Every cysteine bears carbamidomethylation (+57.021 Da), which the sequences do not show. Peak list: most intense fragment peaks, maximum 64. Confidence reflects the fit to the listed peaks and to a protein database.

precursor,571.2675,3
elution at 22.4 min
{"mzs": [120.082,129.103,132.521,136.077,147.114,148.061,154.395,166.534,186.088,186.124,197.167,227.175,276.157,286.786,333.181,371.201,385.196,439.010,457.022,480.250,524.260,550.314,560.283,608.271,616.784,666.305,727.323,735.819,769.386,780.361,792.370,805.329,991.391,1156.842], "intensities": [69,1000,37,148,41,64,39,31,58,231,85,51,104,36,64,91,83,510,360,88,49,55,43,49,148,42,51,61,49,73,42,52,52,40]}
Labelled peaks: 148.06 is y1; 276.16 is y2; 333.18 is y3; 480.25 is y4; 666.31 is y6; 780.36 is y7; 735.82 is y13(2+); 792.37 is y14(2+); 769.39 is b7; 385.20 is b7(2+); 616.78 is b11(2+); 608.27 is b11-NH3(2+); 120.08 is immonium F; 136.08 is immonium Y
Candidate: KLESSSHYNADFGKE (0.99)
Molecular formula: C74H110N20O27
Calculated monoisotopic mass: 1710.7849 Da
Precursor mass error: -2.5 ppm
Bonds covered: 9 of 14
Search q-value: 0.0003
Neutral mass: 1710.781 Da
Order taken from the database: E3-H7, A10-D11

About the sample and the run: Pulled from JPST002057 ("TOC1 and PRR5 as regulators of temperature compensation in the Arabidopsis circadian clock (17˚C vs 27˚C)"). The sample comes from Arabidopsis thaliana. Protease used: trypsin. The fragmentation method was HCD, and the measurements were made on Orbitrap Exploris 480.